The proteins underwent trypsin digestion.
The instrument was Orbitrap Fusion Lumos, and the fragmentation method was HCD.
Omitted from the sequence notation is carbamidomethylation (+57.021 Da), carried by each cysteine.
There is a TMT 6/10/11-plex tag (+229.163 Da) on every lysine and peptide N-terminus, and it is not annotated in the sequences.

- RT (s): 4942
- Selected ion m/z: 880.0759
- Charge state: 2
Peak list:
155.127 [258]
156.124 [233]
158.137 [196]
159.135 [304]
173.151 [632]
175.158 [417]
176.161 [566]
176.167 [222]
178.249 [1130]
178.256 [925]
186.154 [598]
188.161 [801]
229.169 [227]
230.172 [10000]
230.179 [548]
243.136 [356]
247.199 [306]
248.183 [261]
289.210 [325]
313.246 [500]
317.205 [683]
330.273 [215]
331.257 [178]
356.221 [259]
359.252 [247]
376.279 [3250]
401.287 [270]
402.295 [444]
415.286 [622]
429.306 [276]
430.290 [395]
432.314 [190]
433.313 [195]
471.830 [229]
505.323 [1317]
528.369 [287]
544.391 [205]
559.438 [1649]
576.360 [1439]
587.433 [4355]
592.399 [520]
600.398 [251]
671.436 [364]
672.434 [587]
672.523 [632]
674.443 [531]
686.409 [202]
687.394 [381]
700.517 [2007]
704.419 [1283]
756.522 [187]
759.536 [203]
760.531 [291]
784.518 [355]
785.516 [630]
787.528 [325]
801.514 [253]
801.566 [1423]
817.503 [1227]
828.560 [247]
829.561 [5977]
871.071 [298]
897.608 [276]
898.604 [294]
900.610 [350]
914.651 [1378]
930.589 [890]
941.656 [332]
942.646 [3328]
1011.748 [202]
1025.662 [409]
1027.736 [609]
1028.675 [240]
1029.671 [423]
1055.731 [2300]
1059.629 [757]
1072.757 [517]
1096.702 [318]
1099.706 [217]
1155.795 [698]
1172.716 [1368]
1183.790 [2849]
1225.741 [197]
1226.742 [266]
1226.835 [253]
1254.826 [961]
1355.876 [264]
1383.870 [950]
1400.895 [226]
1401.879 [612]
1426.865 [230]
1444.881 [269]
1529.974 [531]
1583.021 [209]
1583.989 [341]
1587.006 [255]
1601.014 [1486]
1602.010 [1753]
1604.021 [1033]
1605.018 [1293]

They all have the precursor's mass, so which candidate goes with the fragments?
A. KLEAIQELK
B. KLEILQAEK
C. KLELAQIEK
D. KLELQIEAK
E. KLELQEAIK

The answer is B.

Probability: 99%
Peaks accounted for: {"cleaved tag": 230.172, "int(LE)": 243.136, "int(LEI)": 356.221, "y1-NH3": 359.252, "y1": 376.279, "b4 2+": 471.830, "y2": 505.323, "b5 2+": 528.369, "a1": 559.438, "y3": 576.360, "b1": 587.433, "b6 2+": 592.399, "a2": 672.523, "y4-H2O": 686.409, "y4-NH3": 687.394, "b2": 700.517, "y4": 704.419, "a3": 801.566, "y5": 817.503, "b3": 829.561, "parent-H2O 2+": 871.071, "a4": 914.651, "y6": 930.589, "b4": 942.646, "a5": 1027.736, "b5": 1055.731, "y7": 1059.629, "a6": 1155.795, "y8": 1172.716, "b6": 1183.790, "a7": 1226.835, "b7": 1254.826, "a8": 1355.876, "b8": 1383.870}